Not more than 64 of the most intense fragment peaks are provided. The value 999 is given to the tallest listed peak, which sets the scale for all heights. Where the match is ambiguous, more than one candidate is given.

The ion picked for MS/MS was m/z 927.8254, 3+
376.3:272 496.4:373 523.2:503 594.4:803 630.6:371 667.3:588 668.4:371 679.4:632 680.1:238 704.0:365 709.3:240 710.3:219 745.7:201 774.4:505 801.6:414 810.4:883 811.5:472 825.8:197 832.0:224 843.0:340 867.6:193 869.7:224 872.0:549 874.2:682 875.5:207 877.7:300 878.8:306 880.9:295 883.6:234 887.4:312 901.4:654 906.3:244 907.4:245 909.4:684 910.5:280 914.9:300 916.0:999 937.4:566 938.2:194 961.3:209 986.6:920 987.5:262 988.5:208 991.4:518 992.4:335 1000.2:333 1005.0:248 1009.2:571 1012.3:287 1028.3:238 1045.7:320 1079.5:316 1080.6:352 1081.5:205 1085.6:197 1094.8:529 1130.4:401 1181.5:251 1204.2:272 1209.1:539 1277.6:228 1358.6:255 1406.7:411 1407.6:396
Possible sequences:
* (+229.16)-VRLS(+79.97)PEPWTPETGLVTDAFK(+229.16) (55%)
* (+229.16)-VRLSPEPWT(+79.97)PETGLVTDAFK(+229.16) (45%)
The site of the modification is ambiguous.
From protein: Long-chain-fatty-acid--CoA ligase 4 (ACSL4, O60488)
Protein positions: 671-690
Organism: Homo sapiens
Precursor neutral mass: 2780.454 Da
Identified fragments (first sequence):
y1+ 376.3
y2+ 523.2
y3+ 594.4
y4+ 709.3
y5+ 810.4
y6+ 909.4
y8+ 1079.5
y11+ 1406.7
y11++ 704.0
y16++ 1009.2
b6+ 991.4
b6++ 496.4
b11++ 801.6
b15++ 986.6
b17++ 1094.8
b18++ 1130.4
b4-H3PO4+ 667.3
b9-H3PO4+ 1277.6
b9-NH3+ 1358.6
b17-H3PO4++ 1045.7
b17-H2O++ 1085.6
b14++ or b15-H3PO4++ 937.4
y5+ M+1 811.5
y6+ M+1 910.5
b6+ M+1 992.4
y11+ M+1 1407.6

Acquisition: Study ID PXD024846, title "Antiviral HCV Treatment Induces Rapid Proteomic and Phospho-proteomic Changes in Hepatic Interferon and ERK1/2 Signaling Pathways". The sample was prepared from Homo sapiens. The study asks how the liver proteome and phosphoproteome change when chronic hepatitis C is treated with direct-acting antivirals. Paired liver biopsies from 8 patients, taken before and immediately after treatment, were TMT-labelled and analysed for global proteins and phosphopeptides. Sample conditions: material: liver biopsy; clinical group: chronic hepatitis C virus infection; treatment: before and after direct-acting antiviral therapy mixed in TMT plex. Instrument used: Orbitrap Fusion. Low-resolution MS/MS; allow 0.5 m/z on fragment masses.